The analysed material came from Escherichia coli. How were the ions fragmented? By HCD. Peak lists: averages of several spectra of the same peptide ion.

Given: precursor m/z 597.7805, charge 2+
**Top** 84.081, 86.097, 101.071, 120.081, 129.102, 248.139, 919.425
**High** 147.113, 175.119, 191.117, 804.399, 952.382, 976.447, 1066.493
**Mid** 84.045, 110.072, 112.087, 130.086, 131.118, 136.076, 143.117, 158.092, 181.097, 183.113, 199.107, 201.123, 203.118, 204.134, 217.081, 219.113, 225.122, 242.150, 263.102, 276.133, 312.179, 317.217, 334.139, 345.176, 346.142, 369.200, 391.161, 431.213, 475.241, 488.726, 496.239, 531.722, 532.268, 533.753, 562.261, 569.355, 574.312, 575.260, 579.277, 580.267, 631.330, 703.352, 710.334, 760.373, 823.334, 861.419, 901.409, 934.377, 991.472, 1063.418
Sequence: [+57.0215]-AFDTEVYHR (40%); or AFDTEVYH[+57.0215]R (30%); or AFDTE[+57.0215]VYHR (20%); or AFD[+57.0215]TEVYHR (5%)
The peaks do not settle the modification site.
Assignments (best match):
* 175.119 = y(1)
* 312.179 = y(2)
* 475.241 = y(3)
* 574.312 = y(4)
* 703.352 = y(5)
* 804.399 = y(6)
* 919.425 = y(7)
* 1066.493 = y(8)
* 533.753 = y(8)^2
* 276.133 = b(2)
* 391.161 = b(3)
* 158.092 = y(1)-17
* 901.409 = y(7)-18
* 101.071 = a(1)
* 248.139 = a(2)
* 217.081 = DT internal
* 263.102 = FD internal
* 84.045 = imm E-18
* 110.072 = imm H
* 112.087 = imm R-17
* 120.081 = imm F
* 136.076 = imm Y